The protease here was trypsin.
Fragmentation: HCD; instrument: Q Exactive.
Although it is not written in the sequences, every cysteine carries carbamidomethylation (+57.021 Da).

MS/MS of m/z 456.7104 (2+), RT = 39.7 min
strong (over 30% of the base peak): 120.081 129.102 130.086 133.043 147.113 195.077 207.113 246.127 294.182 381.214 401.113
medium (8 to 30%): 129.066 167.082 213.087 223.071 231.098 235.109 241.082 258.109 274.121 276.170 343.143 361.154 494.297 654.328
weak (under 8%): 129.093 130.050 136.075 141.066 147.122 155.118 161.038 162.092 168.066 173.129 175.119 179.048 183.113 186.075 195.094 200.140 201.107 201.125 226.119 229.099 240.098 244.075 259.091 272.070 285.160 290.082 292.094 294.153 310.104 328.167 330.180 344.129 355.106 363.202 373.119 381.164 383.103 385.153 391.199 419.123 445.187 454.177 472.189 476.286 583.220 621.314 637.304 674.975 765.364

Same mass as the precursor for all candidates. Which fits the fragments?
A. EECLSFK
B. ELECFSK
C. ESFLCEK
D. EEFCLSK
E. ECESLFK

Option A.

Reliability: 0.99
Marked peaks:
120.081 → imm F
129.102 → y1-H2O
130.086 → y1-NH3
133.043 → imm C(cam)
147.113 → y1
173.129 → internal LS-CO
183.113 → internal LS-H2O
201.125 → internal LS
207.113 → internal SF-CO
231.098 → a2
235.109 → internal SF
241.082 → b2-H2O
246.127 → internal CL-CO
259.091 → b2
272.070 → internal EC-H2O
274.121 → internal CL
276.170 → y2-H2O
290.082 → internal EC
294.182 → y2
343.143 → internal CLS-H2O
361.154 → internal CLS
363.202 → y3-H2O
381.214 → y3
401.113 → b3-H2O
419.123 → b3
476.286 → y4-H2O
494.297 → y4
637.304 → y5-NH3
654.328 → y5
765.364 → y6-H2O